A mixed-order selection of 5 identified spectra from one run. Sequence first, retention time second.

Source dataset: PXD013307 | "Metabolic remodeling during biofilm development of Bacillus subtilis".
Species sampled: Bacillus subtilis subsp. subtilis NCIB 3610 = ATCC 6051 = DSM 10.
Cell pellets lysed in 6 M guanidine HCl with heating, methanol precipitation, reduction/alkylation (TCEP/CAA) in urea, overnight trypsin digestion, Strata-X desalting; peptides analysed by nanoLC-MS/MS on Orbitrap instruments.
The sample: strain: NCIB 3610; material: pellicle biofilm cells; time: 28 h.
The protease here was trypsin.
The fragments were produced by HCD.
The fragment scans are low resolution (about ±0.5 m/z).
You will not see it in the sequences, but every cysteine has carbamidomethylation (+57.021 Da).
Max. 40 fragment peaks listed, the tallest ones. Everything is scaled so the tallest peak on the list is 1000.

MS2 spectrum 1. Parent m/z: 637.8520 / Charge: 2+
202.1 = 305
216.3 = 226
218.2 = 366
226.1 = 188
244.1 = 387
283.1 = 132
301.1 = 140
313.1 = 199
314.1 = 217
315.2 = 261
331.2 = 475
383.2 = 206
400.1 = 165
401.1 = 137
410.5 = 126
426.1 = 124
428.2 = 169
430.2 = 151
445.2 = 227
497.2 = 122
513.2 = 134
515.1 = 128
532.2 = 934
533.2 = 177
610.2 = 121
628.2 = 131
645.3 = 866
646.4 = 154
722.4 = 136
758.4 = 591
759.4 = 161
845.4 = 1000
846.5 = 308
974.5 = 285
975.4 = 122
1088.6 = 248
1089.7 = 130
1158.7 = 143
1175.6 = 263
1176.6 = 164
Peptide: VSNESLISNIAK (99%)
Peaks accounted for:
202.1 = 305 <unknown>
216.3 = 226 <unknown>
218.2 = 366 <y2>
226.1 = 188 <unknown>
244.1 = 387 <unknown>
283.1 = 132 <b3-H2O>
301.1 = 140 <b3>
313.1 = 199 <y3-H2O>
314.1 = 217 <y3-NH3 or y6-H2O^2>
315.2 = 261 <unknown>
331.2 = 475 <y3>
383.2 = 206 <unknown>
400.1 = 165 <unknown>
401.1 = 137 <unknown>
410.5 = 126 <unknown>
426.1 = 124 <unknown>
428.2 = 169 <y4-NH3>
430.2 = 151 <b4>
445.2 = 227 <y4>
497.2 = 122 <unknown>
513.2 = 134 <unknown>
515.1 = 128 <y5-NH3>
532.2 = 934 <y5>
533.2 = 177 <y5 isotope>
610.2 = 121 <unknown>
628.2 = 131 <unknown>
645.3 = 866 <y6>
646.4 = 154 <y6 isotope>
722.4 = 136 <unknown>
758.4 = 591 <y7>
759.4 = 161 <y7 isotope>
845.4 = 1000 <y8>
846.5 = 308 <y8 isotope>
974.5 = 285 <y9>
975.4 = 122 <y9 isotope>
1088.6 = 248 <y10>
1089.7 = 130 <y10 isotope>
1158.7 = 143 <unknown>
1175.6 = 263 <y11>
1176.6 = 164 <y11 isotope>
Retention time: 36.6 min

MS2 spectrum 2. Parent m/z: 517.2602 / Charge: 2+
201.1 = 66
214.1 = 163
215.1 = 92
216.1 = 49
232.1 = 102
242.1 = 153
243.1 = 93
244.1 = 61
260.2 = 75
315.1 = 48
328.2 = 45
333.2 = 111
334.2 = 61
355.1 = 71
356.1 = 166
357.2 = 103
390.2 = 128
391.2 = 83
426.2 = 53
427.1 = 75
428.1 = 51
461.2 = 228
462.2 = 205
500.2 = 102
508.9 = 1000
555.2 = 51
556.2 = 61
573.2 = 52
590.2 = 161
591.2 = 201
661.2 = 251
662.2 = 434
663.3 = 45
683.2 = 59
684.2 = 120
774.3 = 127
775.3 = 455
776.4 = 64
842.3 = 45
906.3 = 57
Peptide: QMLAEAGWK (99%)
Peaks accounted for:
201.1 = 66 <unknown>
214.1 = 163 <unknown>
215.1 = 92 <unknown>
216.1 = 49 <unknown>
232.1 = 102 <a2>
242.1 = 153 <b2-H2O>
243.1 = 93 <unknown>
244.1 = 61 <unknown>
260.2 = 75 <b2>
315.1 = 48 <y2-H2O>
328.2 = 45 <unknown>
333.2 = 111 <y2>
334.2 = 61 <unknown>
355.1 = 71 <b3-H2O>
356.1 = 166 <b3-NH3>
357.2 = 103 <unknown>
390.2 = 128 <y3>
391.2 = 83 <unknown>
426.2 = 53 <b4-H2O>
427.1 = 75 <b4-NH3>
428.1 = 51 <unknown>
461.2 = 228 <y4>
462.2 = 205 <unknown>
500.2 = 102 <unknown>
508.9 = 1000 <unknown>
555.2 = 51 <b5-H2O>
556.2 = 61 <b5-NH3>
573.2 = 52 <unknown>
590.2 = 161 <y5>
591.2 = 201 <unknown>
661.2 = 251 <y6>
662.2 = 434 <unknown>
663.3 = 45 <unknown>
683.2 = 59 <b7-H2O>
684.2 = 120 <b7-NH3>
774.3 = 127 <y7>
775.3 = 455 <unknown>
776.4 = 64 <unknown>
842.3 = 45 <unknown>
906.3 = 57 <unknown>
Retention time: 33.0 min

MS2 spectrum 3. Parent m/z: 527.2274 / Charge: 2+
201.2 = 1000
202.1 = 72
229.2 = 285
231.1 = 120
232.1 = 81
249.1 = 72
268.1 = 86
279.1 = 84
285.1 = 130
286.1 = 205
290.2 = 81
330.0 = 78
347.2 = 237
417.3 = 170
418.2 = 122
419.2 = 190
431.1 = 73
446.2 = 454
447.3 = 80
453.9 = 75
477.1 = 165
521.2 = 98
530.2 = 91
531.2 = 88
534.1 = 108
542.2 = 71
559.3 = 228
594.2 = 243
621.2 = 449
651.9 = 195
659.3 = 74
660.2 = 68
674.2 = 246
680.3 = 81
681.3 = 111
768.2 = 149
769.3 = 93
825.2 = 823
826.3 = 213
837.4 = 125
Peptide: DLGFSDEDR (99%)
Peaks accounted for:
201.2 = 1000 <a2>
202.1 = 72 <unknown>
229.2 = 285 <b2>
231.1 = 120 <unknown>
232.1 = 81 <unknown>
249.1 = 72 <unknown>
268.1 = 86 <b3-H2O>
279.1 = 84 <unknown>
285.1 = 130 <unknown>
286.1 = 205 <b3>
290.2 = 81 <y2>
330.0 = 78 <unknown>
347.2 = 237 <unknown>
417.3 = 170 <unknown>
418.2 = 122 <unknown>
419.2 = 190 <y3>
431.1 = 73 <unknown>
446.2 = 454 <unknown>
447.3 = 80 <unknown>
453.9 = 75 <unknown>
477.1 = 165 <unknown>
521.2 = 98 <unknown>
530.2 = 91 <unknown>
531.2 = 88 <unknown>
534.1 = 108 <y4>
542.2 = 71 <unknown>
559.3 = 228 <unknown>
594.2 = 243 <unknown>
621.2 = 449 <y5>
651.9 = 195 <unknown>
659.3 = 74 <unknown>
660.2 = 68 <unknown>
674.2 = 246 <unknown>
680.3 = 81 <unknown>
681.3 = 111 <unknown>
768.2 = 149 <y6>
769.3 = 93 <y6 isotope>
825.2 = 823 <y7>
826.3 = 213 <y7 isotope>
837.4 = 125 <unknown>
Retention time: 28.5 min

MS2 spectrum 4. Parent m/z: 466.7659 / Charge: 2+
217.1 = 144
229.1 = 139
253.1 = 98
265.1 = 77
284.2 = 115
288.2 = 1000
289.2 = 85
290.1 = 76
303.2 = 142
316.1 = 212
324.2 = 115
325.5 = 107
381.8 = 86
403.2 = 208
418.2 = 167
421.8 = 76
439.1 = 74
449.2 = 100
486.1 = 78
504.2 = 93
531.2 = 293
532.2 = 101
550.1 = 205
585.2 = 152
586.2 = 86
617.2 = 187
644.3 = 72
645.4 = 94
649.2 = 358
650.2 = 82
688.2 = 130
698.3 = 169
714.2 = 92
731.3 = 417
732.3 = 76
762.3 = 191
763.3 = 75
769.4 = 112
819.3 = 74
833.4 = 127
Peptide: VALVM[Oxidation]DLR (99%)
Peaks accounted for:
217.1 = 144 <unknown>
229.1 = 139 <unknown>
253.1 = 98 <unknown>
265.1 = 77 <unknown>
284.2 = 115 <b3>
288.2 = 1000 <y2>
289.2 = 85 <unknown>
290.1 = 76 <unknown>
303.2 = 142 <unknown>
316.1 = 212 <unknown>
324.2 = 115 <unknown>
325.5 = 107 <y5^2>
381.8 = 86 <y6^2>
403.2 = 208 <y3>
418.2 = 167 <unknown>
421.8 = 76 <unknown>
439.1 = 74 <unknown>
449.2 = 100 <unknown>
486.1 = 78 <unknown>
504.2 = 93 <unknown>
531.2 = 293 <unknown>
532.2 = 101 <unknown>
550.1 = 205 <y4>
585.2 = 152 <unknown>
586.2 = 86 <unknown>
617.2 = 187 <unknown>
644.3 = 72 <unknown>
645.4 = 94 <b6>
649.2 = 358 <y5>
650.2 = 82 <y5 isotope>
688.2 = 130 <unknown>
698.3 = 169 <unknown>
714.2 = 92 <unknown>
731.3 = 417 <unknown>
732.3 = 76 <unknown>
762.3 = 191 <y6>
763.3 = 75 <y6 isotope>
769.4 = 112 <unknown>
819.3 = 74 <unknown>
833.4 = 127 <y7>
Retention time: 34.4 min

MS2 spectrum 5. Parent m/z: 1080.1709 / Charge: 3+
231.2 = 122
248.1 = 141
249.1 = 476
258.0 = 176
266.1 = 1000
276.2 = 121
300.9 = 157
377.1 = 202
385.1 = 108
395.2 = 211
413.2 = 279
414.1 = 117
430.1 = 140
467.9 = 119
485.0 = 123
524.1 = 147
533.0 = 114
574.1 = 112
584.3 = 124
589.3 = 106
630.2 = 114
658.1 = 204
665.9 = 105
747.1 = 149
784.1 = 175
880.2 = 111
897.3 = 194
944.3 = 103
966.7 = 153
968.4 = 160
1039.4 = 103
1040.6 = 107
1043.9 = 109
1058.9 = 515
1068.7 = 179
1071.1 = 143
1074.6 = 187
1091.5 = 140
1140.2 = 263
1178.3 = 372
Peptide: HQFNGTVLAAEGGDILYHHSFGYAEM[Oxidation]TEK (99%)
Peaks accounted for:
231.2 = 122 <unknown>
248.1 = 141 <b2-H2O>
249.1 = 476 <b2-NH3>
258.0 = 176 <y2-H2O>
266.1 = 1000 <b2>
276.2 = 121 <y2>
300.9 = 157 <unknown>
377.1 = 202 <y3>
385.1 = 108 <a3>
395.2 = 211 <b3-H2O>
413.2 = 279 <b3>
414.1 = 117 <unknown>
430.1 = 140 <unknown>
467.9 = 119 <unknown>
485.0 = 123 <b9^2>
524.1 = 147 <y4>
533.0 = 114 <unknown>
574.1 = 112 <unknown>
584.3 = 124 <b5>
589.3 = 106 <unknown>
630.2 = 114 <unknown>
658.1 = 204 <unknown>
665.9 = 105 <unknown>
747.1 = 149 <unknown>
784.1 = 175 <b7>
880.2 = 111 <unknown>
897.3 = 194 <b8>
944.3 = 103 <y8>
966.7 = 153 <unknown>
968.4 = 160 <b9>
1039.4 = 103 <b10>
1040.6 = 107 <unknown>
1043.9 = 109 <unknown>
1058.9 = 515 <unknown>
1068.7 = 179 <unknown>
1071.1 = 143 <unknown>
1074.6 = 187 <unknown>
1091.5 = 140 <y9>
1140.2 = 263 <unknown>
1178.3 = 372 <y10>
Retention time: 44.2 min